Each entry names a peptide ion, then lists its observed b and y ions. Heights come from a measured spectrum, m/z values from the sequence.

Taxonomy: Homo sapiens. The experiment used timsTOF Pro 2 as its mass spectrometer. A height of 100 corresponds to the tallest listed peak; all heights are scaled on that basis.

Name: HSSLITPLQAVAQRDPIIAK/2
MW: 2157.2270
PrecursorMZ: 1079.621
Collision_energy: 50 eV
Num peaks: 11
312.130 100 b3
331.234 62 y3
425.214 77 b4
538.298 23 b5
541.371 62 y5
639.346 83 b6
656.398 21 y6
1011.595 64 y9
1048.579 23 b10
1110.663 55 y10
1519.896 23 y14

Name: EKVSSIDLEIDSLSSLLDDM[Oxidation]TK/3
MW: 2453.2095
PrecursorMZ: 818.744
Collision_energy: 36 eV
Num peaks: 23
357.213 39 b3
369.671 100 y6^2+
395.196 31 y3
444.245 31 b4
510.223 43 y4
531.277 80 b5
625.250 64 y5
644.361 37 b6
658.833 37 b12^2+
715.375 31 b13^2+
738.334 40 y6
851.418 84 y7
872.472 14 b8
915.491 17 b17^2+
938.450 17 y8
962.477 49 y17^2+
1001.515 16 b9
1025.482 37 y9
1114.599 14 b10
1138.566 67 y10
1225.598 14 y11
1229.626 30 b11
1316.658 31 b12

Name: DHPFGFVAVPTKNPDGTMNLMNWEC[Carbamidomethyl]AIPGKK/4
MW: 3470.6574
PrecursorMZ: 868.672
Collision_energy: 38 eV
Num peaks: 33
253.093 76 b2
332.229 61 y3
387.221 76 y7^2+
429.282 76 y4
436.208 96 b8^2+
485.743 66 b9^2+
497.214 14 b4
542.366 12 y5
544.781 12 y9^2+
613.403 100 y6
667.323 29 y11^2+
701.304 12 b6
773.434 38 y7
800.373 85 b7
840.412 18 b16^2+
871.410 52 b8
902.476 96 y8
970.478 46 b9
1013.478 31 b19^2+
1031.481 30 y18^2+
1070.020 70 b20^2+
1088.556 27 y9
1135.540 12 b21^2+
1152.550 56 y20^2+
1202.599 52 y10
1203.074 14 y21^2+
1251.601 12 y22^2+
1285.601 31 b23^2+
1301.135 48 y23^2+
1333.639 29 y11
1336.653 12 y24^2+
1350.123 45 b24^2+
1386.188 39 y25^2+

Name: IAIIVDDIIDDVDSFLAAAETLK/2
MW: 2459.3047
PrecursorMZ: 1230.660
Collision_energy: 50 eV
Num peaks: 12
490.287 100 y4
510.365 88 b5
561.324 15 y5
625.392 15 b6
632.361 100 y6
703.398 83 y7
740.419 42 b7
853.503 18 b8
1165.610 37 y11
1196.641 98 b11
1295.709 15 b12
1607.816 52 y15

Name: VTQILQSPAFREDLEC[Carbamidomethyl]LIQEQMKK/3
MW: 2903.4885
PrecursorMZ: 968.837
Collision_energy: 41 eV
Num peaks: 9
442.266 63 b4
555.350 15 b5
663.349 37 y5
683.409 82 b6
791.408 63 y6
1068.035 71 y17^2+
1111.551 100 y18^2+
1175.580 31 y19^2+
1232.122 16 y20^2+